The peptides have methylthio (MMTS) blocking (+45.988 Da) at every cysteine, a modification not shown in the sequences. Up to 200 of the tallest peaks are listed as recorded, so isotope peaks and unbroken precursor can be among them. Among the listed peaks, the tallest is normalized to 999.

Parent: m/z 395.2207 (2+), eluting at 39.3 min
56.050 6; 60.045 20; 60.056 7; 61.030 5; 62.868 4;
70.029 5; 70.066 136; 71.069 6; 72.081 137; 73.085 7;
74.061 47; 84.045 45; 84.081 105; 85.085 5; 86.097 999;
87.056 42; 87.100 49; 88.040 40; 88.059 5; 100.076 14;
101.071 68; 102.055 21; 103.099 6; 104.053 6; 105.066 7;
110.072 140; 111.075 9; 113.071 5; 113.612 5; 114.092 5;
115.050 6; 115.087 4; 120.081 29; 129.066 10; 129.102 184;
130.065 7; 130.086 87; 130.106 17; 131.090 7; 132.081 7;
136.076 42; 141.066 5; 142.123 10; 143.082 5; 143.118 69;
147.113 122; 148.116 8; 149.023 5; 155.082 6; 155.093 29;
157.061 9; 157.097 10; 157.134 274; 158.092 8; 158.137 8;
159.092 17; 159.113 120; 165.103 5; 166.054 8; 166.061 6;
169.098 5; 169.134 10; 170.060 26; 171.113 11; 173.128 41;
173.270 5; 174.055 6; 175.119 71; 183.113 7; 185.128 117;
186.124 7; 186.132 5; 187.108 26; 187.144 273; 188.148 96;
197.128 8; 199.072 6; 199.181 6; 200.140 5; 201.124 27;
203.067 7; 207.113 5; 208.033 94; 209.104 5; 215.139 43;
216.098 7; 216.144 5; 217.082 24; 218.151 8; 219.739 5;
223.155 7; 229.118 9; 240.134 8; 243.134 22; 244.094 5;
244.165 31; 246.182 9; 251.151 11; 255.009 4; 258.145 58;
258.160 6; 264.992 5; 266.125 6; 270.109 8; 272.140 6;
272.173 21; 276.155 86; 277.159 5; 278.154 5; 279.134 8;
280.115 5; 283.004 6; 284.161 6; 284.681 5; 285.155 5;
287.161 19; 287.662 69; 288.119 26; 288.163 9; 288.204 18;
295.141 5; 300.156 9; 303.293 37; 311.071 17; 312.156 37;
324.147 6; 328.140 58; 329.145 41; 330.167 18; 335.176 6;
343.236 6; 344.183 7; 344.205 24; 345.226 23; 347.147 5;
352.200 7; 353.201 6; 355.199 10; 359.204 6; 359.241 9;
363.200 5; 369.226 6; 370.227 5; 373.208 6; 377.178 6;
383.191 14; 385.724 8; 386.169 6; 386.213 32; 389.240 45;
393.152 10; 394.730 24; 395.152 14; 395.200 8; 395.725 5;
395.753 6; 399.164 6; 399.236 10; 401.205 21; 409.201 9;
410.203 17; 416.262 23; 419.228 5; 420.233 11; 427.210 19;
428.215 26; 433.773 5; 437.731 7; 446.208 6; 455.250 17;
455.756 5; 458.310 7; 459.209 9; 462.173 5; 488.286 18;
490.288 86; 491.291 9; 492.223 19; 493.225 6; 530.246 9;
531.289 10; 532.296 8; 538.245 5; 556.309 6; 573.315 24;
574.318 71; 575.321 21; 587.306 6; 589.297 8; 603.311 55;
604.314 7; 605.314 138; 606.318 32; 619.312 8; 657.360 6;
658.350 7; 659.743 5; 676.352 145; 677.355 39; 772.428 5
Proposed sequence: LADTLEK (0.99)
Modifications: none
Formula: C34H60N8O13
Matched intensity: 57%
Bonds covered: 6 of 6
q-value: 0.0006
Source protein: Kinesin-like protein KIF23 (Kif23, E9Q5G3)
Precursor neutral mass: 788.427 Da
Stretches of unproven order: none
What each peak is:
- imm. T, 74.06
- imm. E-H2O, 84.05
- imm. K-NH3, 84.08
- imm. K-NH3 isotope, 85.09
- imm. L/I, 86.10
- imm. L/I isotope, 87.10
- imm. D, 88.04
- imm. E, 102.06
- y1-H2O, 129.10
- y1-NH3, 130.09
- y1-H2O isotope, 130.11
- y1-NH3 isotope, 131.09
- y1, 147.11
- y1 isotope, 148.12
- a2, 157.13
- a2 isotope, 158.14
- b2, 185.13
- b2 isotope, 186.13
- internal TL-CO, 187.14
- internal TL-CO isotope, 188.15
- internal TL-H2O, 197.13
- internal DT-H2O, 199.07
- internal TL, 215.14
- internal TL isotope, 216.14
- internal DT, 217.08
- internal LE, 243.13
- y2-H2O, 258.15
- internal ADT-H2O, 270.11
- y2, 276.16
- y2 isotope, 277.16
- internal ADT, 288.12
- b3, 300.16
- y6-NH3++, 330.17
- internal TLE, 344.18
- a4, 373.21
- b4-H2O, 383.19
- parent-H2O++, 386.21
- y3, 389.24
- b4, 401.21
- internal DTLE, 459.21
- y4, 490.29
- y4 isotope, 491.29
- y5-H2O, 587.31
- y5, 605.31
- y5 isotope, 606.32
- y6, 676.35
- y6 isotope, 677.36

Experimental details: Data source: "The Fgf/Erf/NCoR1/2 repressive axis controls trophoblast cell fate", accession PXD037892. This sample is of Mus musculus origin. Sample details: strain: TSGFP trophoblast stem cell line; material: trophoblast stem cells; genotype: Tbl1x-3xFlag overexpression; treatment: PD0325901; dose: 3 µM; extract: anti-FLAG co-immunoprecipitation of nuclear extract, on-bead digest; method: Q Exactive HF. Protease: trypsin. MS2 fragmentation method: HCD.